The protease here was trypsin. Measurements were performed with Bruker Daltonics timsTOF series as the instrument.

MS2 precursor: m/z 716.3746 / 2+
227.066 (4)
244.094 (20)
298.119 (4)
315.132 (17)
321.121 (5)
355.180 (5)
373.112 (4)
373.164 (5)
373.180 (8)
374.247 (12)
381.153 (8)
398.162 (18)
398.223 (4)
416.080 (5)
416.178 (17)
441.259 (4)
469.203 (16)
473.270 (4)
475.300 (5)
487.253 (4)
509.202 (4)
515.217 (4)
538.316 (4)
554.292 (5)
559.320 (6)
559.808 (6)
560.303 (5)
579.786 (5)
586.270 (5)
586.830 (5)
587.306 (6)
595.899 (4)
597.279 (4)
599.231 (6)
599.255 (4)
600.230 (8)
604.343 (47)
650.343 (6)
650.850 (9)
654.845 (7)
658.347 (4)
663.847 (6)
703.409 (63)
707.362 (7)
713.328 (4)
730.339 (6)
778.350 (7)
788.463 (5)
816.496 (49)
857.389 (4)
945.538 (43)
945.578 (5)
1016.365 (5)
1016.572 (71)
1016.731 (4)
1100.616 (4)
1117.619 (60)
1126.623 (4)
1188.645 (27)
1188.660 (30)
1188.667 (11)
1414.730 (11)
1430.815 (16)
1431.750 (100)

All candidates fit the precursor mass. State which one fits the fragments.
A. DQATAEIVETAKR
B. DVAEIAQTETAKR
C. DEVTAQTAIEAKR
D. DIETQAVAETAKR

DQATAEIVETAKR, listed as A. Matching b and y ions: 14 for A, 3 for B, 2 for C and 3 for D.

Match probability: 99%
Fragment annotation:
mz,ion
1431.750,precursor
1016.572,y9
703.409,y6
1117.619,y10
816.496,y7
604.343,y5
945.538,y8
1188.660,y11
244.094,b2
398.162,b4-18
315.132,b3
416.178,b4
469.203,b5-18
374.247,y3
650.850,y12-17^2 iso1
707.362,precursor-18^2
559.320,y10^2
650.343,y12-17^2
587.306,y5-17
599.231,b6-17
475.300,y4
473.270,y8^2
227.066,b2-17
1100.616,y10-17